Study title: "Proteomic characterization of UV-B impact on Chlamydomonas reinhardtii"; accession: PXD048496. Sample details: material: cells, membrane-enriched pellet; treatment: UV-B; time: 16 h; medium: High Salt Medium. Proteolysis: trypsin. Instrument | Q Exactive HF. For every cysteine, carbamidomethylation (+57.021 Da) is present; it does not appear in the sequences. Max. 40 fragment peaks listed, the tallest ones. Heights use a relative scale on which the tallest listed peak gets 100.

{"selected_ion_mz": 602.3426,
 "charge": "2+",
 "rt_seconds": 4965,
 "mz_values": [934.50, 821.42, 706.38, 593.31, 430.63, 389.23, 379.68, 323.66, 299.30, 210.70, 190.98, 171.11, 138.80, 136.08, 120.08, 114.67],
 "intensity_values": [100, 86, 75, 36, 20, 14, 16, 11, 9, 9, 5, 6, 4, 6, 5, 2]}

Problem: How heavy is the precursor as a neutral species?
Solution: 1202.671 Da, the result of (m/z minus 1.00728) times 2.

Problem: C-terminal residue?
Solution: R (arginine).

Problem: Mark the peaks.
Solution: 934.50 [y8], 821.42 [y7], 706.38 [y6], 593.31 [y5], 171.11 [b2], 120.08 [F immonium]

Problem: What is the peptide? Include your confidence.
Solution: LGVLDLFSSPR
Confidence: 99%
Not ruled out: none close

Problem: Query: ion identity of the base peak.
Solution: Ion y8 is the peak at m/z 934.50: the last 8 residues (LDLFSSPR), charge 1+.

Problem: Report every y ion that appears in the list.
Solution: y5, y6, y7 and y8.

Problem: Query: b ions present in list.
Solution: b2.

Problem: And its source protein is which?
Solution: Halo-acid dehalogenase-like hydrolase (HDH1, Q4KX33), residues 175 to 185; the same sequence is also encoded elsewhere (other genes: 1).